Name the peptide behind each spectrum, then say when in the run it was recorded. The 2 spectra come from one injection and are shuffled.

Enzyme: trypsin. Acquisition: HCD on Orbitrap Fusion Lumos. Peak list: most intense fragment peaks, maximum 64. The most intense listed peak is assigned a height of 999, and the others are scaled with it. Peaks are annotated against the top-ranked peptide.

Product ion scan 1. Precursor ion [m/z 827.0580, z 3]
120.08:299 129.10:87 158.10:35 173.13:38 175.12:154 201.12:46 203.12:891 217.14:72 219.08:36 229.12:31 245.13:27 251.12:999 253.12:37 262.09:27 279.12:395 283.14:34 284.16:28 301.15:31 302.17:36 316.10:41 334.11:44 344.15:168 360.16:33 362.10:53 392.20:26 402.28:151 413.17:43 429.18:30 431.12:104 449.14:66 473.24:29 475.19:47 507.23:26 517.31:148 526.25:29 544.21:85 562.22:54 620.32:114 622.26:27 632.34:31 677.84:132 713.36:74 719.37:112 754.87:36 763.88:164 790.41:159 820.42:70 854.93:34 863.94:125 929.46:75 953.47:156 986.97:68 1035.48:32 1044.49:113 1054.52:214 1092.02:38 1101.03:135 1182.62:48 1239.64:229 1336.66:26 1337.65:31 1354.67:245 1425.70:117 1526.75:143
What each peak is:
251.12	a2
279.12	b2
120.08	F immonium
1354.67	y12
1239.64	y11
1054.52	y9
344.15	internal LDD
763.88	y14^2
790.41	y7
953.47	y8
175.12	y1
402.28	y3
517.31	y4
1526.75	y14
1101.03	y20^2
677.84	y12^2
863.94	y16^2
1425.70	y13
620.32	y11^2
1044.49	y19^2
719.37	y6
929.46	y17^2
713.36	y13^2
217.14	internal ML-28
820.42	y15^2
986.97	y18^2
449.14	internal DDMS
362.10	internal DDM
1182.62	y10
475.19	internal MLDD
201.12	internal SI
334.11	internal DMS
316.10	internal DMS-18
1092.02	y20-18^2
173.13	internal SI-28
302.17	internal SIT
754.87	y14-18^2
219.08	internal MS
854.93	y16-18^2
360.16	internal MLD
1035.48	y19-18^2
229.12	internal LD
301.15	internal N(deam)GK
632.34	y5
1337.65	y12-17
284.16	internal SIT-18
245.13	internal ML
622.26	b5
1336.66	y12-18
507.23	b4
392.20	b3
Assignment: FMLDDMSITAN(deam)GKTYASDDVKR
Estimated confidence: very high
Recorded at 65.3 min

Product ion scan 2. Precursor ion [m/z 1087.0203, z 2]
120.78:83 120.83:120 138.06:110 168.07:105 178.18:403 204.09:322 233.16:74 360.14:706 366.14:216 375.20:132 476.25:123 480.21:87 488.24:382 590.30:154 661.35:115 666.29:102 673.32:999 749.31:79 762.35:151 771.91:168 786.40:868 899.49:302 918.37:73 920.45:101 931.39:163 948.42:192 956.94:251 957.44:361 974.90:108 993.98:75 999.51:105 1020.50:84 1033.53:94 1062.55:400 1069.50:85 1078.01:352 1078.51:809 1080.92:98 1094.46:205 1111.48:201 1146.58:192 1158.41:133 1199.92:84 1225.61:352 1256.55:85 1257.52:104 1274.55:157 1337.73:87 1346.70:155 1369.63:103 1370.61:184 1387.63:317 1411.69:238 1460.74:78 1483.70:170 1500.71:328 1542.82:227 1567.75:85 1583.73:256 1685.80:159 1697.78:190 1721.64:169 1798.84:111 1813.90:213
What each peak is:
673.32	y6
786.40	y7
1078.51	precursor-17^2
360.14	y3
1062.55	y9
488.24	y4
957.44	y16^2+i
1078.01	precursor-18^2
1225.61	y10
1500.71	b12
1387.63	b11
899.49	y8
1583.73	y13
956.94	y16^2
1411.69	y11
1813.90	b15
1094.46	b9-17
1111.48	b9
948.42	b8
1697.78	y14
1370.61	b11-17
1483.70	b12-17
931.39	b8-17
1685.80	b14
1274.55	b10
590.30	b5
762.35	b7
375.20	b3
476.25	b4
1798.84	y15
1257.52	b10-17
1369.63	b11-18
1020.50	b17^2
233.16	a2
Assignment: FLNTNGDWYYILGQKPED
Estimated confidence: very high
Recorded at 88.1 min